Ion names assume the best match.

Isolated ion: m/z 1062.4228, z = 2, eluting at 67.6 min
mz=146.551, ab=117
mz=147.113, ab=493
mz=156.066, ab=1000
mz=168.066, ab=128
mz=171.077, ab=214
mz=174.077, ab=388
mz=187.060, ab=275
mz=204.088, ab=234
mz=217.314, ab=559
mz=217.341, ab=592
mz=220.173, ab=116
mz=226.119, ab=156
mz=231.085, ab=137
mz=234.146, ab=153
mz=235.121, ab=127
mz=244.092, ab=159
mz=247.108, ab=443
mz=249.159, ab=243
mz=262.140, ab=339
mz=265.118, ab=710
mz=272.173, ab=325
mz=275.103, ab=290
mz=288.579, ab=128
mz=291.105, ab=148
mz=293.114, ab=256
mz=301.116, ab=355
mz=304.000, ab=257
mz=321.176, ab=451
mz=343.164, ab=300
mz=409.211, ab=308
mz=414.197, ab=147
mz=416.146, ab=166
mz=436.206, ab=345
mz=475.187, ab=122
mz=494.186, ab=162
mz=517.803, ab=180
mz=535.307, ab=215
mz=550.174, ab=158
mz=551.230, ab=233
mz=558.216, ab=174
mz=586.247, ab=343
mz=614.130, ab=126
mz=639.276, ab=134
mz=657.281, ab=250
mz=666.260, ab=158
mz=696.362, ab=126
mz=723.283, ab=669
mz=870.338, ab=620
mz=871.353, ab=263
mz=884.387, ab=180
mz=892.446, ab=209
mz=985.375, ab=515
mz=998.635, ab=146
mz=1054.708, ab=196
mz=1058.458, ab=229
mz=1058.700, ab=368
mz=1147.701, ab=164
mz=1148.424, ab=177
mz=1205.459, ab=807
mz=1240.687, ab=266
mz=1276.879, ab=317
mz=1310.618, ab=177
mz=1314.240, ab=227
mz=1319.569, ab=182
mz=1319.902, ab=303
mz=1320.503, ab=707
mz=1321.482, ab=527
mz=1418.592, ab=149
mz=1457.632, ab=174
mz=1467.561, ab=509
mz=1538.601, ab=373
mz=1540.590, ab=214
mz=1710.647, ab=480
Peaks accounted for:
| m/z | ion |
|---|---|
| 147.113 | y1+ +K |
| 262.140 | y2+ +D |
| 436.206 | y4+ +SS |
| 551.230 | y5+ +D |
| 666.260 | y6+ +D |
| 723.283 | y7+ +G |
| 870.338 | y8+ +F |
| 985.375 | y9+ +D |
| 1148.424 | y10+ +Y |
| 1205.459 | y11+ +G |
| 1320.503 | y12+ +D |
| 1467.561 | y13+ +F |
| 1538.601 | y14+ +A |
| 1710.647 | y16+ +GD |
| 343.164 | b4+ |
| 414.197 | b5+ +A |
| 586.247 | b7+ +GD |
| 657.281 | b8+ +A |
| 639.276 | b8-H2O+ |
| 244.092 | internal GDA |
| 301.116 | internal GGDA |
Sequences that fit:
#1 IGGDAGDAFDGYDFGDDSSDK, secure, 99%
Mass error: +3.3 ppm; Cleavages seen: 15 of 20; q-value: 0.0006; Precursor neutral mass: 2122.831 Da; Order taken from the database: I1-D4, G6-D7

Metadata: The specimen is from Bos taurus. Sample conditions: material: testes parenchyma. Digestion was done with trypsin. Acquired on Q Exactive with HCD.